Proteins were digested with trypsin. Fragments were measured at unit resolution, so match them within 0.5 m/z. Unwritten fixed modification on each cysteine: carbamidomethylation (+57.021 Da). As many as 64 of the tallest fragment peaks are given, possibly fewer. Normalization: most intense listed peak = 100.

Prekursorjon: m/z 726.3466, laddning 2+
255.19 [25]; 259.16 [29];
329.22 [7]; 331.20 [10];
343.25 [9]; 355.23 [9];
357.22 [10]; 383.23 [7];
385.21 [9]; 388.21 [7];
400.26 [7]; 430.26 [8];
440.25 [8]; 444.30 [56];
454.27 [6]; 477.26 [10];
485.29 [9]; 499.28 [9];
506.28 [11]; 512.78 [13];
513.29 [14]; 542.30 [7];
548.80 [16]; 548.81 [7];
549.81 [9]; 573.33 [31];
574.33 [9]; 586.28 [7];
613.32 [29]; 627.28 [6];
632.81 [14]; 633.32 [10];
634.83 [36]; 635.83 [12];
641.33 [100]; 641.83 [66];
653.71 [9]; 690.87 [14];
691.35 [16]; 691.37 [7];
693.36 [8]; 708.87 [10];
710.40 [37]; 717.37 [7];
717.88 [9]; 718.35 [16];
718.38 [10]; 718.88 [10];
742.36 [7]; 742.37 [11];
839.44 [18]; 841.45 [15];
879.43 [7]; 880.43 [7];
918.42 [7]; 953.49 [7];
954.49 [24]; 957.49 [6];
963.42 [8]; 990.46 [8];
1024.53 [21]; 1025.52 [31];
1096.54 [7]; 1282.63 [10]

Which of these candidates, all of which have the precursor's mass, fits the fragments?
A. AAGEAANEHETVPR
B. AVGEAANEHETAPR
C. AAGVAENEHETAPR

(B)
Ion types: b and y; matched: 4 for A, 17 for B and 14 for C.

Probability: 99%
Peak annotations: y2-17 255.19 | a4 329.22 | y3 343.25 | b4 357.22 | a5 400.26 | b9^2 440.25 | y4 444.30 | y8^2 477.26 | b6 499.28 | y9^2 512.78 | y5 573.33 | y5+i 574.33 | b7 613.32 | y12^2 641.33 | y13^2 690.87 | y6-17 693.36 | y6 710.40 | precursor-18^2 717.37 | b8 742.37 | y7 839.44 | b9 879.43 | y8 953.49 | b10-18 990.46 | y9 1024.53